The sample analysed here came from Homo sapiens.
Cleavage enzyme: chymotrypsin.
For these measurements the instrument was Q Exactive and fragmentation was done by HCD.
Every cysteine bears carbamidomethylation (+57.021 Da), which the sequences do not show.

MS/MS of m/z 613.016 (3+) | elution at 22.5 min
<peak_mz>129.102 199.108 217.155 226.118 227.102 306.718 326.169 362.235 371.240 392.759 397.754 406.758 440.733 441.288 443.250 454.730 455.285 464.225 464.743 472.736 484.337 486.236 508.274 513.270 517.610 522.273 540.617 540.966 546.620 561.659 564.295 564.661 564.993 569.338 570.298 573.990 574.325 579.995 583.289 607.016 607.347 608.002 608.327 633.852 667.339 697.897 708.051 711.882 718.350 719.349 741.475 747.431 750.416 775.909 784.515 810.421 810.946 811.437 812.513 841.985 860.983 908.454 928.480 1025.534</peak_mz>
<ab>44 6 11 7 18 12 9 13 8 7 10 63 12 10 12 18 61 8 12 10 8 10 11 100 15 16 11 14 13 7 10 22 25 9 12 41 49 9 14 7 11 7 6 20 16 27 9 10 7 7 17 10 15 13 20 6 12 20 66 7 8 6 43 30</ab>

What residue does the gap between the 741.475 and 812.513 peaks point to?
Measured gap 71.038 versus residue mass 71.037: a match to alanine (A).

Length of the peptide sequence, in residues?
Its length is 16 residues.

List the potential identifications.
RKAKKEAPPMEKPEVV
How sure: very strong
Also possible: none found

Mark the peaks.
199.11,int(PE-CO)
217.16,y2
227.10,int(PE)
306.72,b5 2+
326.17,int(PEV)
362.24,b6-H2O 2+
371.24,b6 2+
397.75,b7-H2O 2+
406.76,b7 2+
443.25,y4
455.29,b8 2+
464.74,y8 2+
484.34,b4
486.24,int(PMEK)
513.27,y9 2+
583.29,int(PPMEK)
607.02,precursor-H2O 3+
607.35,precursor-NH3 3+
633.85,b11 2+
697.90,b12 2+
741.48,b6
784.52,a7
810.95,b14 2+
812.51,b7
928.48,y8
1025.53,y9

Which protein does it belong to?
Small ribosomal subunit protein uS19 (RPS15, P62841), residues 61 to 76.

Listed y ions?
y2, y4, y8 and y9.